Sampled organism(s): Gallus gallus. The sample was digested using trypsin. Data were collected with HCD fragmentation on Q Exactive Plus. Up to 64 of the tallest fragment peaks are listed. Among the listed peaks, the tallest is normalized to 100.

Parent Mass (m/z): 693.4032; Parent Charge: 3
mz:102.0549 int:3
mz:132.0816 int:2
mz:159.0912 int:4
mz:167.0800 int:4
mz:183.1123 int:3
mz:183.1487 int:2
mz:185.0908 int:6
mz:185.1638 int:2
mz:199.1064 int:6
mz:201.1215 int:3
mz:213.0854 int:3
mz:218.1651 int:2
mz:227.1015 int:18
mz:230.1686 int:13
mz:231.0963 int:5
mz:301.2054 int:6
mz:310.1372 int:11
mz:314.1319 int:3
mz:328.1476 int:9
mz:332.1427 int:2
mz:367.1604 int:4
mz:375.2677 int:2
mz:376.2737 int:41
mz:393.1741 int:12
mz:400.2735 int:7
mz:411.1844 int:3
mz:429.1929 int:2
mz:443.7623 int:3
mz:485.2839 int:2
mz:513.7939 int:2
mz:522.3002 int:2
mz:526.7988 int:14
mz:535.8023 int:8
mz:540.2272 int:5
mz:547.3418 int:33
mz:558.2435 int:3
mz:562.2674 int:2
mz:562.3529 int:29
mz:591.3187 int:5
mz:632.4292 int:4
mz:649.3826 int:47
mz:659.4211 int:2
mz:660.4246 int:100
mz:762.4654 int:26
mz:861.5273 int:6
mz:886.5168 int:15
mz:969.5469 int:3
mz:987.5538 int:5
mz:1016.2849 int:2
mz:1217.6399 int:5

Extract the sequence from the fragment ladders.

The neutral mass is 2077.188 Da for the 3+ precursor at m/z 693.4032.

In the y series, reading runs from the C-terminus and begins at water plus a proton (19.018):
y1 376.2737: +357.2559 = K(+229.16)
y2 562.3529: +186.0792 = W
y3 649.3826: +87.0297 = S
y4 762.4654: +113.0828 = L/I
y5 861.5273: +99.0619 = V
Beyond the last y ion, up to the whole peptide (MH+): 1216.67 = residues not identified by this step

With a proton (1.007) as the starting point, the b ladder from the N-terminus reads:
b1 301.2054: +300.1981 = A with the terminal +229.16
b2 400.2735: +99.0681 = V
b3 547.3418: +147.0683 = F
b4 660.4246: +113.0828 = L/I
b6 886.5168: +226.0922 = possibly E + P (order not shown)

Between the cleavages of b 886.5168 and y 861.5273, by the precursor mass: 331.16 = residues not identified by this step

From these steps alone: (+229.16)-AVFL<gap 226.0922><gap 331.16>VLSWK(+229.16). L is written for L/I.

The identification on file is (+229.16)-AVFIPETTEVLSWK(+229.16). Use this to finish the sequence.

Gap 226.0922 -> PE (226.095)
Gap 331.16 -> TTE (331.138)
Its calculated mass is 2077.187 Da, and the precursor gives 2077.188.

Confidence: 0.99
Matched peaks:
y1 +K(+229.16) 376.2737
y2 +W 562.3529
y3 +S 649.3826
y4 +L 762.4654
y5 +V 861.5273
b1 +(+229.16)-A 301.2054
b2 +V 400.2735
b3 +F 547.3418
b4 +I 660.4246
b6 +PE 886.5168
b7-H2O 969.5469
a4 632.4292
int LS-H2O 183.1123
int PE-CO 199.1064
int LS 201.1215
int ET-H2O 213.0854
int PE 227.1015
int ET 231.0963
int PET-H2O 310.1372
int ETT-H2O 314.1319
int PET 328.1476
int ETT 332.1427
int PETT 429.1929
imm(E) 102.0549
imm(W) 159.0912
whole tag 230.1686